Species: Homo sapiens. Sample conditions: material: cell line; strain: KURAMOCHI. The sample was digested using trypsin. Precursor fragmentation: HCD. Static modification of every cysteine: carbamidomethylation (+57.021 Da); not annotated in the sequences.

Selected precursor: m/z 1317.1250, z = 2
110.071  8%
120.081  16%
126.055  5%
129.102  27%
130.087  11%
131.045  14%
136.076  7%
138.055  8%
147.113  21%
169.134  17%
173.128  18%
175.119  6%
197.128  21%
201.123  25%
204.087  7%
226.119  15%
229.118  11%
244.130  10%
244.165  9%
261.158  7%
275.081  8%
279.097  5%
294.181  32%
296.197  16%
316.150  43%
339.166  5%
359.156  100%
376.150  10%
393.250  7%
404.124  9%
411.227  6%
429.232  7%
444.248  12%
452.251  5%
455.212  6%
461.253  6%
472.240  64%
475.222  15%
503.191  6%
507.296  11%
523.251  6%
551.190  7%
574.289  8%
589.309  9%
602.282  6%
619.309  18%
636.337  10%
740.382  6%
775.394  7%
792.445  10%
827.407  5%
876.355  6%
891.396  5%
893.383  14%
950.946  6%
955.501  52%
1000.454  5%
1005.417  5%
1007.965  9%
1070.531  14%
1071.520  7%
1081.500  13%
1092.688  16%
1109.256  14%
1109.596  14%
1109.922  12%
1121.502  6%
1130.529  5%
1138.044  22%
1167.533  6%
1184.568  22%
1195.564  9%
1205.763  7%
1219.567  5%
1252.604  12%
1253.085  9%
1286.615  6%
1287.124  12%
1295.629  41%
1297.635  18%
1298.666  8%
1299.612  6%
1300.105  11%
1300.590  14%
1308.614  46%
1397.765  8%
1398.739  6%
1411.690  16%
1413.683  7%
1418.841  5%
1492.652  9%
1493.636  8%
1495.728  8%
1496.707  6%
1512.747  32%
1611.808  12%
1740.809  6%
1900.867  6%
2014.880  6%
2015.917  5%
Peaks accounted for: y1 = 147.113 | y2 = 294.181 | y3 = 393.250 | y4 = 507.296 | y5 = 636.337 | y7 = 955.501 | y8 = 1070.531 | y9 = 1184.568 | y11 = 1411.690 | y12 = 1512.747 | y13 = 1611.808 | y15^2 = 950.946 | y16^2 = 1007.965 | y17^2 = 1081.500 | y18^2 = 1138.044 | y19^2 = 1195.564 | b1 = 131.045 | b2 = 244.130 | b3 = 359.156 | b4 = 472.240 | b5 = 619.309 | b7 = 893.383 | b9 = 1121.502 | y1-H2O = 129.102 | y1-NH3 = 130.087 | y9-NH3 = 1167.533 | y12-NH3 = 1495.728 | b2-H2O = 226.119 | b7-NH3 = 876.355 | a4 = 444.248 | parent-NH3^2 = 1308.614 | int. VT-CO = 173.128 | int. VT = 201.123 | int. LD = 229.118 | int. LF = 261.158 | int. NC = 275.081 | int. DY = 279.097 | int. NCE = 404.124 | int. NCEV = 503.191 | int. FNCE = 551.190 | imm(F) = 120.081 | imm(Y) = 136.076
Top candidate: [Carbamyl]-SLDLFNCEVTNLNDYRENVFK
Match confidence: 99%
Next best: nothing close
Chemical formula: C114H173N31O39S; Monoisotopic mass: 2632.2228 Da; Mass error: +4.8 ppm; Species: Homo sapiens; Precursor neutral mass: 2632.235 Da; Order not shown by the fragments: N11-L12, Y15-R16